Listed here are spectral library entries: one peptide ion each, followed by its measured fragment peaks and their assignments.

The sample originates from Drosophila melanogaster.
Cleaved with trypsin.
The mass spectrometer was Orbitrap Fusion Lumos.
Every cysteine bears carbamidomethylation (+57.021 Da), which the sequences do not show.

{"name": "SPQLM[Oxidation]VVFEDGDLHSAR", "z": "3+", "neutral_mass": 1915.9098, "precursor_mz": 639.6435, "mz_array": [157.097,171.149,175.118,185.092,199.180,219.116,226.118,227.175,235.627,247.112,261.125,277.118,295.137,313.150,333.188,346.182,360.199,372.164,391.198,426.234,470.249,471.241,491.225,500.225,573.279,583.331,585.313,589.626,605.294,608.343,614.296,618.306,622.295,643.361,652.401,672.337,698.364,714.354,714.844,755.381,765.380,770.891,771.401,844.973,858.414,870.407,981.425,999.449,1001.428,1146.517,1245.584,1334.593,1344.663,1413.796,1491.690,1576.854,1604.772,1689.930,1714.855,1794.839,1829.899,1853.946,1898.909,1917.916], "intensity_array": [7,2,3,6,4,4,5,4,5,4,3,3,2,5,11,5,5,6,6,7,15,6,4,4,8,22,3,3,2,4,4,4,2,4,2,14,5,4,3,38,3,5,16,2,5,42,4,38,3,100,56,3,5,16,18,23,15,21,12,7,43,8,9,57], "ion": ["a2","","y1","b2","","int. M[Oxidation]V-CO","int. PQ","","y4^2+","int. M[Oxidation]V","int. LM[Oxidation]","int. FE","b3-H2O","b3","y3","int. M[Oxidation]VV","","","","b4","y4","","y9-H2O^2+","y9^2+","","y5","","","","b6-CH4SO","y11-H2O^2+","","","","","b6","y6","","","y7","","","b7","","y15-NH3^2+","y8","","y9","","y10","y11","b12","y12","","y13","","y14","","","","y16","","",""]}
Posterior probability: 0.99

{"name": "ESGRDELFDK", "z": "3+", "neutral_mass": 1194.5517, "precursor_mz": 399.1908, "mz_array": [110.071,111.043,118.751,120.080,126.055,129.054,129.102,130.085,130.772,136.076,147.112,171.075,171.106,173.128,175.118,178.226,181.060,198.127,199.072,205.106,206.602,217.083,226.118,233.165,235.107,244.127,256.650,257.152,262.140,264.112,289.735,294.158,299.164,313.699,326.385,329.167,342.206,345.216,353.172,375.234,391.203,409.209,412.195,455.238,458.199,490.247,490.758,512.292,522.293,527.222,529.228,533.765,545.225,628.272,637.269,638.256,656.266,658.341,683.402,805.401,833.405,920.391,1025.579], "intensity_array": [6,2,3,24,6,4,21,18,2,11,34,11,3,14,4,5,7,3,21,5,7,4,7,4,5,7,8,18,47,5,4,5,5,5,4,5,14,6,8,8,7,70,24,7,6,12,6,6,16,63,7,9,6,46,10,9,100,5,15,7,8,8,14], "ion": ["","","","F immonium","","","y1-H2O","y1-NH3","","","y1","","","","","","","","b2-H2O","y3^2+","b4-H2O^2+","b2","","","","y2-H2O","","","y2","b5-H2O^2+","","","","","","","","","","","y3-H2O","y3","b4-H2O","","int. GRDE","y8^2+","","","y4","b5-H2O","","y9^2+","b5","","","","b6-H2O","","","","","",""]}
Posterior probability: 0.99

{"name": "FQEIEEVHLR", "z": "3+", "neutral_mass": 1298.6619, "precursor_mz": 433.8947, "mz_array": [120.080,129.064,129.101,149.359,160.814,165.102,175.118,184.686,197.128,213.134,215.139,240.089,244.164,259.103,276.134,288.202,354.170,360.199,382.706,383.198,391.711,398.234,415.257,416.243,425.260,448.256,483.216,503.763,508.297,524.329,567.805,568.294,609.390,622.326,653.377,654.391,719.358,764.390,782.416,783.435], "intensity_array": [99,5,4,5,5,34,15,5,16,15,27,8,6,14,12,20,13,31,18,9,13,11,13,100,46,10,9,10,10,36,14,22,37,24,48,12,19,11,79,16], "ion": ["F immonium","","","","","","y1","","","y3^2+","","","","","b2","y2","","","y6-H2O^2+","y6-NH3^2+","y6^2+","","","","y3","y7^2+","","y8-H2O^2+","","y4","y9-H2O^2+","y9-NH3^2+","","","y5","","","y6-H2O","y6",""]}
Posterior probability: 0.99